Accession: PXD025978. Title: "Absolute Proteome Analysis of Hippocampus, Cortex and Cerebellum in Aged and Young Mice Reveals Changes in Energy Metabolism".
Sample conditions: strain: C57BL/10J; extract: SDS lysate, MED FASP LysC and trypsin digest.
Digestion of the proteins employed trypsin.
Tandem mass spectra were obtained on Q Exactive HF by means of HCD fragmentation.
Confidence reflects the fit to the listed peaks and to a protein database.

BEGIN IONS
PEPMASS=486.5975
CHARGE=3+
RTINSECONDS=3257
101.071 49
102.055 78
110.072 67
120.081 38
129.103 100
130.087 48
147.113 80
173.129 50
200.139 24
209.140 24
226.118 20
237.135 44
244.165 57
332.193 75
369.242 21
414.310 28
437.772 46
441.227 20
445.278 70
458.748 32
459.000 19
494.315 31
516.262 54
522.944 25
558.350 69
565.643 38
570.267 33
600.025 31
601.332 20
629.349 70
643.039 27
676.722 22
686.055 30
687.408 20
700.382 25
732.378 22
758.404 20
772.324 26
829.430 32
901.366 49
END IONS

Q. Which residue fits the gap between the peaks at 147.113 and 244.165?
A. Observed difference: 97.052. Matching residue: proline (P). Residue mass: 97.053.

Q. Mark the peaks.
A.
147.113	y(1)
244.165	y(2)
758.404	y(7)
516.262	b(4)
629.349	b(5)
700.382	b(6)
829.430	b(7)
129.103	y(1)-H2O
130.087	y(1)-NH3
101.071	imm(Q)
102.055	imm(E)

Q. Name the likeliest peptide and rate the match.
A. IRDMIAEASQVPK, secure, 99%

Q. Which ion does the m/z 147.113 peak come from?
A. m/z 147.113, ion y(1), the last residue (K), charge 1+.

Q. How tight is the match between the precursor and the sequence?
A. From the calculated m/z, 486.5975, an error of -0.1 ppm follows.

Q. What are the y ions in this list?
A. y1, y2 and y7.

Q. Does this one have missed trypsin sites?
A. missed=1; after R2.